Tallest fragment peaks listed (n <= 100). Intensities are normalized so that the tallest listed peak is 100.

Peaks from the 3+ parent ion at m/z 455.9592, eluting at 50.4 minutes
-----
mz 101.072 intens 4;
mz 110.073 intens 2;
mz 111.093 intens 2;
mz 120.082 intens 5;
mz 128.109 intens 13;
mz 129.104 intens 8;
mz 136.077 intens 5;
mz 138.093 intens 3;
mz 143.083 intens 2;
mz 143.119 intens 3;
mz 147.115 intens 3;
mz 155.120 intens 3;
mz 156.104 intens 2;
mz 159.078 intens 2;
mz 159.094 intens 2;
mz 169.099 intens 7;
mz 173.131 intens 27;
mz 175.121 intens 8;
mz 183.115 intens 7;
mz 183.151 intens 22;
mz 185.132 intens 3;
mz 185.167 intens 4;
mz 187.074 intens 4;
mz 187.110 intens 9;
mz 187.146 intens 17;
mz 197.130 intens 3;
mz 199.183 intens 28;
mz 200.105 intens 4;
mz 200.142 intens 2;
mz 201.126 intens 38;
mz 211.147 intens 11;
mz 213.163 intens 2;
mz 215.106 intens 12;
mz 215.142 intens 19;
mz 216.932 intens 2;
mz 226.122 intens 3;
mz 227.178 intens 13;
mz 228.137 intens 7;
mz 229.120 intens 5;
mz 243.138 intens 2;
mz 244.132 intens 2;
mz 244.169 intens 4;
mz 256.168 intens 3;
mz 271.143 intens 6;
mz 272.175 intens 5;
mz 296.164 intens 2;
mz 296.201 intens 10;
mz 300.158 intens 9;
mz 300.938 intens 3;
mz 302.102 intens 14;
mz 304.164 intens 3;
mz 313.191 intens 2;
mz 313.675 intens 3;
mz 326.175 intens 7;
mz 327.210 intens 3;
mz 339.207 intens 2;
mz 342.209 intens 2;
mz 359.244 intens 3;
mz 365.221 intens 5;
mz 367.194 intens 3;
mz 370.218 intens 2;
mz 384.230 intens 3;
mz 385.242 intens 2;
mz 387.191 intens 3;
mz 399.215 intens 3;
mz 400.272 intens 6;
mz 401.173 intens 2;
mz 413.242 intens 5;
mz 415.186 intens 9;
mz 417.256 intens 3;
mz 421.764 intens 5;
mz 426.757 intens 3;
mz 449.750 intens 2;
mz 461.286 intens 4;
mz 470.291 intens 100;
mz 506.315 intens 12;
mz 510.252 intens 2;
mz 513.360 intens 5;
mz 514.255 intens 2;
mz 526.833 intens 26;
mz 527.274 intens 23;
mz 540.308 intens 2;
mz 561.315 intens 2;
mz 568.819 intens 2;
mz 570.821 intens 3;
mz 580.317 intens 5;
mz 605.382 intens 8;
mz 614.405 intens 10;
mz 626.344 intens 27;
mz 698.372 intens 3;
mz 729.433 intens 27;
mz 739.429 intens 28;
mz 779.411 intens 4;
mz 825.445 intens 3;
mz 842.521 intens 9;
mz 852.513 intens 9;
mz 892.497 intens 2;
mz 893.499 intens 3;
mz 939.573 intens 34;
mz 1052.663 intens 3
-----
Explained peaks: 175.121 y1 +R | 272.175 y2 +P | 400.272 y3 +K | 513.360 y4 +I | 614.405 y5 +T | 729.433 y6 +D | 365.221 y6^2 | 842.521 y7 +I | 421.764 y7^2 | 939.573 y8 +P | 470.291 y8^2 | 1052.663 y9 +L | 526.833 y9^2 | 201.126 b2 +VT | 461.286 y8-H2O^2 | 183.115 b2-H2O | 296.201 b3-H2O | 173.131 a2 | 183.151 LP-CO internal | 187.146 TI-CO internal | 197.130 TI-H2O internal | 199.183 IL-CO internal | 211.147 LP internal | 215.142 TI internal | 227.178 IL internal | 229.120 ID internal | 326.175 PID internal | 540.308 PIDTI internal
Putative IDs:
#1 VTILPIDTIKPR [0.99]
Mods: none
Elemental formula: C63H112N16O17
Theoretical neutral mass: 1364.8391 Da
Precursor mass error: +12.2 ppm
Bonds covered: 10 of 11
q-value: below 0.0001
Neutral mass: 1364.856 Da
Likely co-fragmented peptide: VDADLIIVGAHSR, 3+, precursor 455.93. Ions: 215.106 b2 | 399.215 y3 | 401.173 b4 | 514.255 b5 | 527.274 y5 | 626.344 y6 | 739.429 y7 | 852.513 y8

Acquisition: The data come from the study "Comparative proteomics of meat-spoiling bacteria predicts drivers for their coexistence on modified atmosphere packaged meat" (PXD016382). Experimental condition: material: bacterial cells; medium: meat simulation medium; time: exponential growth phase. The digesting enzyme was trypsin. Run on Q Exactive HF-X, fragmented with HCD.